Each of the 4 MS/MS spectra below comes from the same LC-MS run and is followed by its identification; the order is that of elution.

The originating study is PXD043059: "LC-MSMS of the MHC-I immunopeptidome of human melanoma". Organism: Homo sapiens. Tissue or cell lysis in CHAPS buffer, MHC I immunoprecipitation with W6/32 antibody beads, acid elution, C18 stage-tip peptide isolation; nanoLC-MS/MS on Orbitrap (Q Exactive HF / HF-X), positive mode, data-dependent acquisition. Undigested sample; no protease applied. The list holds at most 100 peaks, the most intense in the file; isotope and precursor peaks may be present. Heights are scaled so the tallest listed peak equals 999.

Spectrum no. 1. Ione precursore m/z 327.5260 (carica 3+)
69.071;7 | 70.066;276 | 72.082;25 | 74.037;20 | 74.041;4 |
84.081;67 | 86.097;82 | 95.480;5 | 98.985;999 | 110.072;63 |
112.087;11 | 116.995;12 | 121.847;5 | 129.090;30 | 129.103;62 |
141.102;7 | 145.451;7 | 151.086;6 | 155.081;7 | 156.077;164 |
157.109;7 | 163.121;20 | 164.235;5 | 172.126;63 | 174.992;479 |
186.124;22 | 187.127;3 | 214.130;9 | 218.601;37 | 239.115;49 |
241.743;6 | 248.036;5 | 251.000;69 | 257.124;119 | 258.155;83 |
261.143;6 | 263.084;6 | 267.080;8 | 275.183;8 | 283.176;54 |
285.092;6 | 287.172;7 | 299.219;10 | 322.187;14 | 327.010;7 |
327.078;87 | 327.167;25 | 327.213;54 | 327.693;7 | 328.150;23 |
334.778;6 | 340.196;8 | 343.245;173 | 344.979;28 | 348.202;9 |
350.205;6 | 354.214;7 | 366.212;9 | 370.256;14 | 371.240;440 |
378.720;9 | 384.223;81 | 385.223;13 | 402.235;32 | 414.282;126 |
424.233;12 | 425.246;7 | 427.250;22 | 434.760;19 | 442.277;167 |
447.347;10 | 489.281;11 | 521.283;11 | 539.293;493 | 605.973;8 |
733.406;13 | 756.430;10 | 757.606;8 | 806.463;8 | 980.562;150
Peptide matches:
1. RTIAPGKTH	99%
Explained intensity: 53%
Bonds covered: 5 of 8
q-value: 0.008
Peak annotations: 70.07 (imm P); 84.08 (imm K-NH3); 86.10 (imm L/I); 110.07 (imm H); 112.09 (imm R-NH3); 155.08 (internal PG); 156.08 (y1); 186.12 (b3^2+); 239.12 (y2-H2O); 257.12 (y2); 258.16 (b2); 261.14 (y5-H2O^2+); 283.18 (internal PGK); 287.17 (internal GKT); 343.25 (a3); 354.21 (b3-NH3); 371.24 (b3); 384.22 (internal PGKT); 385.22 (internal PGKT iso1); 414.28 (a4); 424.23 (y4-H2O); 425.25 (b4-NH3); 442.28 (b4); 521.28 (y5-H2O); 539.29 (y5); 980.56 (p)

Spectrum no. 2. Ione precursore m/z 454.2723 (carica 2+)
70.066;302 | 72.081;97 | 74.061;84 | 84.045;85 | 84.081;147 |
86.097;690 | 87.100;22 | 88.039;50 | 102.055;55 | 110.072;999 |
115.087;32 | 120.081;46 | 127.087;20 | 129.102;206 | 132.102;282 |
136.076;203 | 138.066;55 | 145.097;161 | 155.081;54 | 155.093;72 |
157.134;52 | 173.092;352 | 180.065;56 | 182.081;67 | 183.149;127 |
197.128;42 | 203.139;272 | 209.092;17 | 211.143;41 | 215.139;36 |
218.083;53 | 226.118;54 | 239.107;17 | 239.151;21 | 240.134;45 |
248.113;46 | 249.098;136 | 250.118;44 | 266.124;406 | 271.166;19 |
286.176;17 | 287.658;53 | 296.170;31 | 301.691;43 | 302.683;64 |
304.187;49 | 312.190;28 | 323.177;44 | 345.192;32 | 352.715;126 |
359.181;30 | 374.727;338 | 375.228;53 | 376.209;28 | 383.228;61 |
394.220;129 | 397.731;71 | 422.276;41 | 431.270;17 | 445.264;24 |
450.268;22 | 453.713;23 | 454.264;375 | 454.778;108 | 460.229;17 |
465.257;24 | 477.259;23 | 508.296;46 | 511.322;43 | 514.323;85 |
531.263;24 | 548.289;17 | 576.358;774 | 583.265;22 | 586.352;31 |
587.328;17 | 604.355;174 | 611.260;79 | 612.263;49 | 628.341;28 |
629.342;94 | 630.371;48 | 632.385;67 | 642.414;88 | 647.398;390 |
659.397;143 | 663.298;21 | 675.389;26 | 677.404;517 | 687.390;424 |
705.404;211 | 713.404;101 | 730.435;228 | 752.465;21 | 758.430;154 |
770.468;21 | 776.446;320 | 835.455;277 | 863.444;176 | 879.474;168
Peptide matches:
1. HQKPITAL	99%
Explained intensity: 57%
Bonds covered: 5 of 7
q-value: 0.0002
Peak annotations: 70.07 (imm P); 74.06 (imm T); 84.05 (imm Q-NH3); 84.08 (imm K-NH3); 86.10 (imm L/I); 87.10 (imm L/I iso1); 110.07 (imm H); 132.10 (y1); 145.10 (internal TA-CO); 155.08 (internal TA-H2O); 173.09 (internal TA); 183.15 (internal PI-CO); 197.13 (internal IT-H2O); 203.14 (y2); 211.14 (internal PI); 215.14 (internal IT); 248.11 (b2-H2O); 249.10 (b2-NH3); 266.12 (b2); 286.18 (y3-H2O); 302.68 (b5^2+); 304.19 (y3); 312.19 (internal PIT); 376.21 (b3-H2O); 383.23 (internal PITA); 394.22 (b3); 445.26 (p-H2O^2+); 514.32 (y5); 576.36 (a5); 586.35 (b5-H2O); 587.33 (b5-NH3); 604.36 (b5); 642.41 (y6); 687.39 (b6-H2O); 705.40 (b6); 752.47 (y7-H2O); 758.43 (b7-H2O); 776.45 (b7)

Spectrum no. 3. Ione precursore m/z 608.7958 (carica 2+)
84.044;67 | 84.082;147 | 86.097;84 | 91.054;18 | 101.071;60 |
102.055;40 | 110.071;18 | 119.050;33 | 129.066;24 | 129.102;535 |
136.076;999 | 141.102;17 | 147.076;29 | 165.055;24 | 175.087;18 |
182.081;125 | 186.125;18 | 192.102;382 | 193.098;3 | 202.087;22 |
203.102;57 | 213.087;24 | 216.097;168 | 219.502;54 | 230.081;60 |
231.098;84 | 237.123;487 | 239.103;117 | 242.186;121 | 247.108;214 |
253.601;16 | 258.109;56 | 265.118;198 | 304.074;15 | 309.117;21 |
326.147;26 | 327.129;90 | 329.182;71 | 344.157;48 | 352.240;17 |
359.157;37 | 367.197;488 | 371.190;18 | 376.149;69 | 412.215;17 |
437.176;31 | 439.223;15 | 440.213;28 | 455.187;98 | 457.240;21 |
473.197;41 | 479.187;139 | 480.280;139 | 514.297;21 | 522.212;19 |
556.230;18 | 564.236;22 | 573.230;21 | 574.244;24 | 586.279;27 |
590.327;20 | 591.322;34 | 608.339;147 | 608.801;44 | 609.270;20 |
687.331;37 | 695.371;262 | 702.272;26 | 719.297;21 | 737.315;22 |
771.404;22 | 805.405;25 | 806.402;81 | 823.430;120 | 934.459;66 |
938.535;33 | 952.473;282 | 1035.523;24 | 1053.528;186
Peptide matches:
1. YTEQSQIKGY	99%
Explained intensity: 69%
Bonds covered: 8 of 9
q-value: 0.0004
Peak annotations: 84.04 (imm E-H2O); 84.08 (imm K-NH3); 86.10 (imm L/I); 101.07 (imm Q); 102.06 (imm E); 136.08 (imm Y); 182.08 (y1); 186.13 (internal KG); 203.10 (internal TE-CO); 213.09 (internal TE-H2O); 216.10 (internal QS); 231.10 (internal TE); 237.12 (a2); 239.10 (y2); 242.19 (internal IK); 247.11 (b2-H2O); 258.11 (internal EQ); 265.12 (b2); 326.15 (internal QSQ-H2O); 329.18 (internal SQI); 344.16 (internal QSQ); 359.16 (internal TEQ); 367.20 (y3); 376.15 (b3-H2O); 412.22 (y7^2+); 457.24 (internal QSQI); 473.20 (internal EQSQ); 480.28 (y4); 695.37 (y6); 719.30 (b6-H2O); 737.32 (b6); 806.40 (y7-NH3); 823.43 (y7); 934.46 (y8-H2O); 952.47 (y8); 1053.53 (y9)

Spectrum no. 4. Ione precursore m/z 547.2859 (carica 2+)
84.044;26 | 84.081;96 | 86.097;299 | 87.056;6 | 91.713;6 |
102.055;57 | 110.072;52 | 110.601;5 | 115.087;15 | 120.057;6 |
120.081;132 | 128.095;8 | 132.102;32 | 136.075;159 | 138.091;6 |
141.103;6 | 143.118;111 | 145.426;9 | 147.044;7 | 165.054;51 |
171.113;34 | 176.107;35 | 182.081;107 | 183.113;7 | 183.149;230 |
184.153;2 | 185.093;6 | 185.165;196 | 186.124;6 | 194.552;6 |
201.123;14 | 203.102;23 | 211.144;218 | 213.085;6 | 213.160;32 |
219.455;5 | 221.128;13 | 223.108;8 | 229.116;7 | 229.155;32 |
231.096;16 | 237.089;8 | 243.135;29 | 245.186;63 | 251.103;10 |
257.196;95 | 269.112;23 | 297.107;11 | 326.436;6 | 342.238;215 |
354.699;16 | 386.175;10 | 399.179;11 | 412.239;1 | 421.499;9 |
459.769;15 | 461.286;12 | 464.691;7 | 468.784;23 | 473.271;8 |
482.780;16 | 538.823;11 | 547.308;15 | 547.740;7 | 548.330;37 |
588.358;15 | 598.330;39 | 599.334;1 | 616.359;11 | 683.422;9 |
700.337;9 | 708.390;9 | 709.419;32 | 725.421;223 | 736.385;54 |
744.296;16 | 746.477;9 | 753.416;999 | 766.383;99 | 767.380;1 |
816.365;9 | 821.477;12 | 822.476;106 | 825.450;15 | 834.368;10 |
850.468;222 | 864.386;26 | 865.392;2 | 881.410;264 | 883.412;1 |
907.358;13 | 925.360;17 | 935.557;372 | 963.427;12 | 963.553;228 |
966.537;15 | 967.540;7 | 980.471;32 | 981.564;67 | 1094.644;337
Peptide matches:
1. LVDNRINSY	99%
Explained intensity: 22%
Bonds covered: 6 of 8
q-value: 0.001
Peak annotations: 86.10 (imm L/I); 87.06 (imm N); 136.08 (imm Y); 182.08 (y1); 185.17 (a2); 213.16 (b2); 251.10 (y2-H2O); 269.11 (y2); 386.18 (internal DNR); 598.33 (b5); 599.33 (b5 iso1); 766.38 (y6); 767.38 (y6 iso1); 825.45 (b7); 864.39 (y7-NH3); 865.39 (y7-NH3 iso1); 881.41 (y7); 980.47 (y8)